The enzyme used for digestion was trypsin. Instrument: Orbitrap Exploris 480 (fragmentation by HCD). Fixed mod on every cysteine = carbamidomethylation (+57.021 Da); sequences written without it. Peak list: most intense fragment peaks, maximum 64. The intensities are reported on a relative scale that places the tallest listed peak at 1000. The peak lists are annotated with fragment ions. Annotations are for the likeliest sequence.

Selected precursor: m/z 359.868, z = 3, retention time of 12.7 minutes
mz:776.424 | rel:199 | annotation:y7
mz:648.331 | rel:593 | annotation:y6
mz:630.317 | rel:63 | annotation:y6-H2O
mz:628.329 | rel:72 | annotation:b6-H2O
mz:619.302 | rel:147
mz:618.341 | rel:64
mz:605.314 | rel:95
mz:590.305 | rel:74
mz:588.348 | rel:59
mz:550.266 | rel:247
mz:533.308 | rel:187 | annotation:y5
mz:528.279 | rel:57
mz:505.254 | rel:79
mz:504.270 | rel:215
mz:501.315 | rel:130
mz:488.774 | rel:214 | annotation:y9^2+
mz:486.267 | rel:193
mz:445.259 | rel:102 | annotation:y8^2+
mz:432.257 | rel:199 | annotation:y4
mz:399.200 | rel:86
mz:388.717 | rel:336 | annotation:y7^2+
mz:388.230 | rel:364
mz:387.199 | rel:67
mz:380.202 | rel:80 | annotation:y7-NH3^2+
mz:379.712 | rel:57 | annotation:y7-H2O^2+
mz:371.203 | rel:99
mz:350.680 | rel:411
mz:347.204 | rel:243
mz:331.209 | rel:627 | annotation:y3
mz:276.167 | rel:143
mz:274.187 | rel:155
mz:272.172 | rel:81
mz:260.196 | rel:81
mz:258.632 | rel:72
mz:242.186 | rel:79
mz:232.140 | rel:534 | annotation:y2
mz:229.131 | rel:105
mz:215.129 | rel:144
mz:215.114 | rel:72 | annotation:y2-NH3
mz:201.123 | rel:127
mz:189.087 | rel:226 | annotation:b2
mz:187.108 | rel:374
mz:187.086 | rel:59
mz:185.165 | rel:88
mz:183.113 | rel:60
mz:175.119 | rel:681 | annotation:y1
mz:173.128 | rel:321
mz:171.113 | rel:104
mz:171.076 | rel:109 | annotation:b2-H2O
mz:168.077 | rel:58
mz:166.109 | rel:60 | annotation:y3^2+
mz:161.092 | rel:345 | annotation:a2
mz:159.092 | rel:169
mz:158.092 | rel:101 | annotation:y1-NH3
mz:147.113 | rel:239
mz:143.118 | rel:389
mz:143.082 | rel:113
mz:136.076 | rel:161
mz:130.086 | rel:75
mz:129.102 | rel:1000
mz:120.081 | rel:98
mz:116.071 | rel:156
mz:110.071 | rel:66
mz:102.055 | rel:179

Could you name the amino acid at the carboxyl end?
R = arginine.

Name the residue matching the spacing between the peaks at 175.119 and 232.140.
It works out to 57.021, which fits glycine (G) (residue mass 57.021).

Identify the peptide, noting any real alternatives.
- TSLKDTTVGR (99%)